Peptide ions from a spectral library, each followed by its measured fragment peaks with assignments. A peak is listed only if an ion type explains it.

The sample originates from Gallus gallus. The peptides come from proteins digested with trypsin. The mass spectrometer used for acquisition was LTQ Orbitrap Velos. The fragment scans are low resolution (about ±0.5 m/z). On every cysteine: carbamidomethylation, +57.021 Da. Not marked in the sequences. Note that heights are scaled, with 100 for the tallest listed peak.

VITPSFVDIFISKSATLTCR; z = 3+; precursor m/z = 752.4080
- peak 314.20 / 4 [b3]
- peak 648.36 / 22 [y17³⁺]
- peak 650.55 / 2 [y5]
- peak 676.04 / 51 [y18-H2O³⁺]
- peak 682.03 / 63 [y18³⁺]
- peak 699.34 / 4 [y12²⁺]
- peak 713.75 / 8 [y19-H2O³⁺]
- peak 715.53 / 2 [b13-H2O²⁺]
- peak 806.26 / 3 [y14²⁺]
- peak 808.64 / 5 [y7]
- peak 923.22 / 10 [y16²⁺]
- peak 971.94 / 81 [y17²⁺]
- peak 1022.45 / 100 [y18²⁺]
Posterior probability: 99%

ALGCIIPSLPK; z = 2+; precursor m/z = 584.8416
- peak 185.04 / 6 [b2]
- peak 244.08 / 11 [y2]
- peak 402.12 / 12 [b4]
- peak 464.23 / 9 [y8²⁺]
- peak 487.31 / 8 [a5]
- peak 492.75 / 18 [y9²⁺]
- peak 515.27 / 19 [b5]
- peak 541.32 / 100 [y5]
- peak 542.26 / 8 [y5 iso1]
- peak 600.39 / 10 [a6]
- peak 628.35 / 34 [b6]
- peak 629.33 / 5 [b6 iso1]
- peak 636.41 / 3 [y6-H2O]
- peak 654.46 / 56 [y6]
- peak 655.49 / 4 [y6 iso1]
- peak 767.52 / 42 [y7]
- peak 768.54 / 7 [y7 iso1]
- peak 925.60 / 18 [b9]
- peak 984.58 / 35 [y9]
- peak 985.71 / 6 [y9 iso1]
Posterior probability: 99%